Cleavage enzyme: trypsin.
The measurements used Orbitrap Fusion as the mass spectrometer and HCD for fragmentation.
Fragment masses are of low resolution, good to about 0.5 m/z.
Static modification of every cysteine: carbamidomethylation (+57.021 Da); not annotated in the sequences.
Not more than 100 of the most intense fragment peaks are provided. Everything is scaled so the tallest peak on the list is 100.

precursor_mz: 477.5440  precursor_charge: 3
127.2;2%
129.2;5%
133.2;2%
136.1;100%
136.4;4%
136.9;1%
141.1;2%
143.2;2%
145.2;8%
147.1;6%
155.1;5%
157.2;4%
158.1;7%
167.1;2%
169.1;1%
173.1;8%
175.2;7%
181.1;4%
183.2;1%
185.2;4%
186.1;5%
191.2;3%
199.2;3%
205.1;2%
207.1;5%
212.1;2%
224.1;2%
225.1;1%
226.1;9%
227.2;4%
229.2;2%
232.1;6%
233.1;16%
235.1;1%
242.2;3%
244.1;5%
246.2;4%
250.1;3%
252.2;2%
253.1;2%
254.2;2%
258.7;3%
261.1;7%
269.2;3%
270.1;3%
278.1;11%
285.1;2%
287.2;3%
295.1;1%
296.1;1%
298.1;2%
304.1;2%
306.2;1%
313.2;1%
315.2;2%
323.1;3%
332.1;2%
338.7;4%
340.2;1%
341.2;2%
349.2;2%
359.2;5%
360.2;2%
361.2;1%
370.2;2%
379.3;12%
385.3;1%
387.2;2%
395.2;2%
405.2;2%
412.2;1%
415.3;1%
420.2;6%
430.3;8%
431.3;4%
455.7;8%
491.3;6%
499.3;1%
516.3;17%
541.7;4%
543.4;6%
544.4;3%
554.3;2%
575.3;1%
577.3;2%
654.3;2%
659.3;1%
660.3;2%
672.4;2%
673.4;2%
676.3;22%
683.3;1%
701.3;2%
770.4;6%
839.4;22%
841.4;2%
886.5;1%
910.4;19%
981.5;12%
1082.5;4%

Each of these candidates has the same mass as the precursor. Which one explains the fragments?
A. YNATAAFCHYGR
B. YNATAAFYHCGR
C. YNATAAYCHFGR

C, namely YNATAAYCHFGR. Count of matched b and y ions: 14 for A, 13 for B and 18 for C.

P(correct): 99%
Fragment ions: y1 175.2 | y2 232.1 | y3 379.3 | y4 516.3 | y4²⁺ 258.7 | y5 676.3 | y5²⁺ 338.7 | y6 839.4 | y6²⁺ 420.2 | y7 910.4 | y7²⁺ 455.7 | y8 981.5 | y8²⁺ 491.3 | y9 1082.5 | y9²⁺ 541.7 | b2 278.1 | b3 349.2 | y1-H2O 157.2 | y1-NH3 158.1 | a2 250.1 | immonium Y 136.1